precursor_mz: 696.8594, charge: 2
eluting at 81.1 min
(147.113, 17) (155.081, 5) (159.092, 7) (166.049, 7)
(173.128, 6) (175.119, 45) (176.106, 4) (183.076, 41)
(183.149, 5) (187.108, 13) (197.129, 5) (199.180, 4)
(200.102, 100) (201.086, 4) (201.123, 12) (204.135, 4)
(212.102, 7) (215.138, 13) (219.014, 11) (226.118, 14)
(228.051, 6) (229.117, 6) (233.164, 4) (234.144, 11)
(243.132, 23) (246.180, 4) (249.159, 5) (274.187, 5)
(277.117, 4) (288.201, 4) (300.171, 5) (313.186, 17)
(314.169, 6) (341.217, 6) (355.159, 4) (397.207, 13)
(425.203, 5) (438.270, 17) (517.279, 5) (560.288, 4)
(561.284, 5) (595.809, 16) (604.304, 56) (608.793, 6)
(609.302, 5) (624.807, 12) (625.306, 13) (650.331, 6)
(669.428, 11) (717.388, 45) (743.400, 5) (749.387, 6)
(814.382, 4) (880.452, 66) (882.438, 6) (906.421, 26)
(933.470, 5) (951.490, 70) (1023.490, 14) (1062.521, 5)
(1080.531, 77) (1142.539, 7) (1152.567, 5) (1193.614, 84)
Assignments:
175.12 → y1 +R
604.30 → y5
717.39 → y6 +I
880.45 → y7 +Y
951.49 → y8 +A
1080.53 → y9 +E
1193.61 → y10 +L
200.10 → b2 +AQ
313.19 → b3 +L
933.47 → y8-H2O
1062.52 → y9-H2O
183.08 → b2-NH3
425.20 → b4-NH3
173.13 → internal IS-CO
201.09 → internal EA
201.12 → internal IS
215.14 → internal LE-CO
229.12 → internal LD
243.13 → internal LE
314.17 → internal LEA
Candidate: AQLEAYISNLDR
Match confidence: confident
Other contenders: none
PTMs: none; Calculated mass: 1391.7045 Da; Matched intensity: 66%; Backbone bonds with an ion: 7 of 11; Stretches of unproven order: A1-Q2, S8-D11

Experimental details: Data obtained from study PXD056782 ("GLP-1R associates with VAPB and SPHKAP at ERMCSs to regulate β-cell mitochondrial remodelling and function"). The sample material stems from Rattus norvegicus. Sample details: material: beta cell line (insulinoma cells); extract: anti-FLAG co-immunoprecipitate, on-bead tryptic digest. The protein sample was treated with trypsin for digestion. MS instrument: Q Exactive | fragmentation: HCD.